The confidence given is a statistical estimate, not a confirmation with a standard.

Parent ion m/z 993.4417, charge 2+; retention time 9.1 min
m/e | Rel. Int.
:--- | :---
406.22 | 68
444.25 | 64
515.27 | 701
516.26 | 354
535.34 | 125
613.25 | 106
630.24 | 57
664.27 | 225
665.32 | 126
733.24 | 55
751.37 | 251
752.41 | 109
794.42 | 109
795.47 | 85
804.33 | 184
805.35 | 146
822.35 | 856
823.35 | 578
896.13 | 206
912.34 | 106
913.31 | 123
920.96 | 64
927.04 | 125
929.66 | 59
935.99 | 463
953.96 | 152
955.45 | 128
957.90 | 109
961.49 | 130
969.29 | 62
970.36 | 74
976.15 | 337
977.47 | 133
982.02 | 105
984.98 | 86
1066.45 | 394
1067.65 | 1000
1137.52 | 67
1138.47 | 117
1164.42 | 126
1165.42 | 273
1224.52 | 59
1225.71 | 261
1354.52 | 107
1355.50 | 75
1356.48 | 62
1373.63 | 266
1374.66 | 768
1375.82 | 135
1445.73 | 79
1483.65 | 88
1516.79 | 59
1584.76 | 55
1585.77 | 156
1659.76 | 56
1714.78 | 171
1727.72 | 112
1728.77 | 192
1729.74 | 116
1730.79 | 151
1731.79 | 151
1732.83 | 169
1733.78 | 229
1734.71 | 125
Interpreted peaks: {"406.22": "b1", "444.25": "y4-H3PO4", "515.27": "y5-H3PO4", "535.34": "b2", "613.25": "y5", "630.24": "y6-H3PO4", "664.27": "b3", "665.32": "b3 iso1", "733.24": "b4-H2O", "751.37": "b4", "752.41": "b4 iso1", "794.42": "a5", "804.33": "b5-H2O", "822.35": "b5", "823.35": "b5 iso1", "912.34": "y10-H3PO4", "913.31": "y9", "969.29": "y11-H3PO4", "1066.45": "y12-H3PO4", "1137.52": "y13-H3PO4", "1164.42": "y12", "1224.52": "y14-H3PO4", "1373.63": "b12", "1584.76": "b15-H3PO4"}
Plausible peptides: {"[TMTpro]-TEESAPGPGGADAAS[Phospho]ER": 0.99}
Precursor mass error: -0.6 ppm
Intensity explained: 40%
Bonds covered: 7 of 16
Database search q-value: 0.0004
From protein: Multidrug and toxin extrusion protein 1 (Slc47a1, Q8K0H1)
Protein positions: 4-20
Taxon: Mus musculus
Precursor neutral mass: 1984.869 Da

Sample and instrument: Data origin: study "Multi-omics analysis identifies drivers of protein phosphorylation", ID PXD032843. The sample comes from Mus musculus. The sample: strain: Collaborative Cross strains (mixed in multiplex); material: kidney; treatment: fasted 6 hours; extract: Fe-NTA phosphopeptide enrichment; multiplexed samples: male and female mice of 58 Collaborative Cross strains plus pooled reference. Peptides were generated by digestion with trypsin. Fragmentation was carried out by CID. Fragment tolerance: 0.5 m/z.